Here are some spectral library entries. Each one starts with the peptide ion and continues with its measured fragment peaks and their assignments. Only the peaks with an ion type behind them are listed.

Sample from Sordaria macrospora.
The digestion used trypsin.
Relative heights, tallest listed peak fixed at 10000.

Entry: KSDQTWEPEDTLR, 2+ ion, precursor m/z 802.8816
  (175.119 1353) (y1)
  (198.124 203) (b2-H2O)
  (216.134 577) (b2)
  (331.162 1337) (b3)
  (389.250 3082) (y3)
  (432.172 199) (internal-SDQT)
  (442.191 452) (b4-NH3)
  (504.278 883) (y4)
  (542.257 809) (b5-H2O)
  (543.239 256) (b5-NH3)
  (560.266 367) (b5)
  (633.322 279) (y5)
  (713.346 489) (y6-NH3)
  (728.337 203) (b6-H2O)
  (729.314 201) (b6-NH3)
  (730.373 10000) (y6)
  (746.342 742) (b6)
  (841.401 632) (y7-H2O)
  (857.375 649) (b7-H2O)
  (859.415 4340) (y7)
  (875.391 1920) (b7)
  (1045.494 5992) (y8)
  (1146.543 4015) (y9)
  (1216.513 811) (b10)
  (1256.587 295) (y10-H2O)
  (1257.582 1201) (y10-NH3)
  (1274.597 1954) (y10)
  (1389.635 1856) (y11)
  (1458.652 440) (y12-H2O)
  (1476.664 4315) (y12)
Assignment confidence: 0.99

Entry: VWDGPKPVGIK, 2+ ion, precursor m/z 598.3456
  (84.081 1337) (immonium K-NH3)
  (86.097 2290) (immonium L/I)
  (129.102 1923) (y1-H2O)
  (130.087 2242) (y1-NH3)
  (147.113 3840) (y1)
  (159.091 1367) (immonium W)
  (226.156 744) (internal-PK)
  (258.160 3730) (a2)
  (283.177 509) (internal-GPK)
  (286.155 2710) (b2)
  (302.113 972) (internal-WD)
  (317.218 805) (y3)
  (367.236 518) (internal-PVGI)
  (398.257 2881) (y8^2)
  (401.181 865) (b3)
  (455.772 1174) (y9^2)
  (513.339 3337) (y5)
  (548.810 3391) (y10^2)
  (589.339 365) (parent-H2O^2)
  (592.383 492) (internal-PKPVGI)
  (738.490 1481) (y7)
  (795.506 5669) (y8)
  (892.523 562) (y9-H2O)
  (910.533 10000) (y9)
  (936.495 1436) (b9)
  (1078.601 657) (y10-H2O)
  (1096.613 903) (y10)
Assignment confidence: 0.99

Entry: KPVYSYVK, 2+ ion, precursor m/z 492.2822
  (70.064 1141) (immonium P)
  (72.081 1381) (immonium V)
  (84.081 10000) (immonium K-NH3)
  (101.108 806) (a1)
  (129.102 3884) (y1-H2O)
  (130.086 1394) (y1-NH3)
  (136.076 862) (immonium Y)
  (147.113 2201) (y1)
  (169.134 1222) (internal-PV-CO)
  (197.129 815) (internal-PV)
  (208.145 147) (b2-H2O)
  (209.129 194) (b2-NH3)
  (226.155 403) (b2)
  (246.181 600) (y2)
  (251.103 235) (internal-YS)
  (307.214 450) (b3-H2O)
  (325.225 369) (b3)
  (350.172 281) (internal-VYS)
  (360.192 477) (internal-PVY)
  (396.157 318) (internal-YSY-H2O)
  (409.245 362) (y3)
  (414.167 349) (internal-YSY)
  (428.235 605) (y7^2)
  (447.222 510) (internal-PVYS)
  (483.771 456) (parent-NH3^2)
  (496.275 678) (y4)
  (513.236 301) (internal-VYSY)
  (575.318 361) (b5)
  (610.288 547) (internal-PVYSY)
  (659.341 1903) (y5)
  (709.355 424) (internal-PVYSYV)
  (720.375 157) (b6-H2O)
  (738.381 951) (b6)
  (758.405 1209) (y6)
  (837.448 615) (b7)
  (855.464 4285) (y7)
Assignment confidence: 0.99

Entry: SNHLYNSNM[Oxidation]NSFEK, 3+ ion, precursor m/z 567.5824
  (120.081 1907) (immonium F)
  (129.102 7788) (y1-H2O)
  (130.086 4546) (y1-NH3)
  (136.075 6528) (immonium Y)
  (147.113 6865) (y1)
  (202.082 3430) (b2)
  (251.150 2164) (internal-HL)
  (258.145 3835) (y2-H2O)
  (262.086 883) (internal-NM[Oxidation])
  (276.155 2283) (y2)
  (321.131 3281) (b3-H2O)
  (322.114 909) (b3-NH3)
  (339.141 10000) (b3)
  (423.222 3965) (y3)
  (452.225 8853) (b4)
  (510.258 4910) (y4)
  (587.288 1090) (a5)
  (607.268 959) (y5-NH3)
  (615.289 4658) (b5)
  (624.295 7925) (y5)
  (707.331 2598) (y6-CH4SO)
  (729.328 3154) (b6)
  (771.335 5093) (y6)
  (798.351 1063) (b7-H2O)
  (816.361 1285) (b7)
  (821.372 1101) (y7-CH4SO)
  (868.347 932) (y7-NH3)
  (885.367 2888) (y7)
Assignment confidence: 0.99